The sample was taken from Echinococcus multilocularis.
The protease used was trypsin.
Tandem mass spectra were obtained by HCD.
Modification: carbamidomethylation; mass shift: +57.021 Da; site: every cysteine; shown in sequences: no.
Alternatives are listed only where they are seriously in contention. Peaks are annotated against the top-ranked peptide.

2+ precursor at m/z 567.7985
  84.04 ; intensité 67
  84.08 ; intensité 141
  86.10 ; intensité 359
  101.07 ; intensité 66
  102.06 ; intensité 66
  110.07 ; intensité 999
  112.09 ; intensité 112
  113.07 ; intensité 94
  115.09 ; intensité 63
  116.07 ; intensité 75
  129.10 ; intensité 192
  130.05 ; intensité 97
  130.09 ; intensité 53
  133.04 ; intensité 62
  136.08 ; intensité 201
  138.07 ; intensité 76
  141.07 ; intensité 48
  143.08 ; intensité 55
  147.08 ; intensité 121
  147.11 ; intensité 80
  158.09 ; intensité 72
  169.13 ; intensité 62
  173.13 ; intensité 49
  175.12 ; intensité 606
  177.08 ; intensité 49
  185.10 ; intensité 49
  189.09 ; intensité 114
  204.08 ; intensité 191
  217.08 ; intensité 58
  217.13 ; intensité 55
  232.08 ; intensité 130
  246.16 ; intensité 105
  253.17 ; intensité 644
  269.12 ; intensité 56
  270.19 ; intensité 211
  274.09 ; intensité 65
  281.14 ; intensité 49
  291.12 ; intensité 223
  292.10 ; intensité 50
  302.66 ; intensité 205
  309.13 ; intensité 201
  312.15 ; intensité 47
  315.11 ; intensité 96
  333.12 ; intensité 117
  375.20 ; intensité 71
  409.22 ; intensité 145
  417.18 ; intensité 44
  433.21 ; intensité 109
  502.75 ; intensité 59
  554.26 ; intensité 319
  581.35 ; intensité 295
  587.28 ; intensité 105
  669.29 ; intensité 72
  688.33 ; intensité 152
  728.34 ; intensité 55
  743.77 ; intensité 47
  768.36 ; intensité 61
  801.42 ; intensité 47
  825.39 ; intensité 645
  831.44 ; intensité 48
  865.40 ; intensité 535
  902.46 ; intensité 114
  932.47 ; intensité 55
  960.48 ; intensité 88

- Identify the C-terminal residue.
  R, that is, arginine.

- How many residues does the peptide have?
  9 residues in total.

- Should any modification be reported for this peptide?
  No reportable modification.

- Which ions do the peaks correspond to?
  175.12,y1 +R
554.26,y4 +YSE
669.29,y5 +D
768.36,y6 +V
865.40,y7 +P
433.21,y7 2+
270.19,b2 +LR
581.35,b5 +PVD
831.44,b7 +YS
960.48,b8 +E
158.09,y1-NH3
269.12,y4-NH3 2+
502.75,y8-NH3 2+
253.17,b2-NH3
84.04,imm(E-H2O)
86.10,imm(L/I)
102.06,imm(E)
112.09,imm(R-NH3)
136.08,imm(Y)

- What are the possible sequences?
  LRPVDYSER
P(correct): 99%
Looks chimeric with: CATITPDEAR (2+, m/z 567.27): b2 232.08, y2 246.16, b3 333.12, y3 375.20, y5 587.28, y6 688.33, y7 801.42, y8 902.46